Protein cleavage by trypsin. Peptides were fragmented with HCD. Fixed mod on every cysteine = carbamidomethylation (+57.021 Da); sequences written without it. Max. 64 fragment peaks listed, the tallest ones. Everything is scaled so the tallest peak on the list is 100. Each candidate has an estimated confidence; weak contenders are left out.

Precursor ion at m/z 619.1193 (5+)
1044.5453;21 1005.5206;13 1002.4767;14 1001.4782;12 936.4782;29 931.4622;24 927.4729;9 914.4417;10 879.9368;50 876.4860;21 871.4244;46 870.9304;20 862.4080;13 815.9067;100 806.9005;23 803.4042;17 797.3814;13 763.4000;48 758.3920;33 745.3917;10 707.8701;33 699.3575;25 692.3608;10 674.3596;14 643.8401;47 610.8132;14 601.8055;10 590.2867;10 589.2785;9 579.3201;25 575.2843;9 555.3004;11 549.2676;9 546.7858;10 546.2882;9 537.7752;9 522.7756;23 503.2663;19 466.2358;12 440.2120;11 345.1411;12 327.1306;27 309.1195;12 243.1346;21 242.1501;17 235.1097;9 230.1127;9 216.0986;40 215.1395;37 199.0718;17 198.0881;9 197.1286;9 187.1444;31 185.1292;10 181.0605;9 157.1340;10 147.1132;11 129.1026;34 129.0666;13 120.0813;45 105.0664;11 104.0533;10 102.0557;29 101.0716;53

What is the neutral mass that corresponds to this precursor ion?
Applying (m/z − 1.00728) × 5 yields 3090.560 Da.

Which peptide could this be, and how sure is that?
LTKDFSALESQLQDTQELLQEENRQK
Est. probability: 99%
Alternatives: none close

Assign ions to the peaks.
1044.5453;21 [y8] 1005.5206;13 [b9] 1002.4767;14 [?] 1001.4782;12 [?] 936.4782;29 [y15++] 931.4622;24 [y7] 927.4729;9 [y15-H2O++] 914.4417;10 [y7-NH3] 879.9368;50 [y14++] 876.4860;21 [b8] 871.4244;46 [y14-NH3++] 870.9304;20 [y14-H2O++] 862.4080;13 [?] 815.9067;100 [y13++] 806.9005;23 [y13-H2O++] 803.4042;17 [y6] 797.3814;13 [?] 763.4000;48 [b7] 758.3920;33 [y12++] 745.3917;10 [b7-H2O] 707.8701;33 [y11++] 699.3575;25 [y11-NH3++] 692.3608;10 [b6] 674.3596;14 [y5] 643.8401;47 [y10++] 610.8132;14 [b11++] 601.8055;10 [b11-H2O++] 590.2867;10 [?] 589.2785;9 [?] 579.3201;25 [y9++] 575.2843;9 [?] 555.3004;11 [?] 549.2676;9 [?] 546.7858;10 [b10++] 546.2882;9 [?] 537.7752;9 [b10-H2O++] 522.7756;23 [y8++] 503.2663;19 [b9++] 466.2358;12 [y7++] 440.2120;11 [?] 345.1411;12 [internal ESQ] 327.1306;27 [internal ESQ-H2O] 309.1195;12 [?] 243.1346;21 [internal LE] 242.1501;17 [internal QL] 235.1097;9 [internal FS] 230.1127;9 [internal TQ] 216.0986;40 [internal SQ] 215.1395;37 [b2] 199.0718;17 [?] 198.0881;9 [internal SQ-H2O] 197.1286;9 [b2-H2O] 187.1444;31 [a2] 185.1292;10 [internal AL] 181.0605;9 [?] 157.1340;10 [internal AL-CO] 147.1132;11 [y1] 129.1026;34 [y1-H2O] 129.0666;13 [?] 120.0813;45 [imm. F] 105.0664;11 [?] 104.0533;10 [?] 102.0557;29 [imm. E] 101.0716;53 [imm. Q]

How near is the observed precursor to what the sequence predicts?
Error +4.3 ppm vs. calculated m/z 619.1167.

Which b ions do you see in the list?
b2, b6, b7, b8, b9, b10 and b11.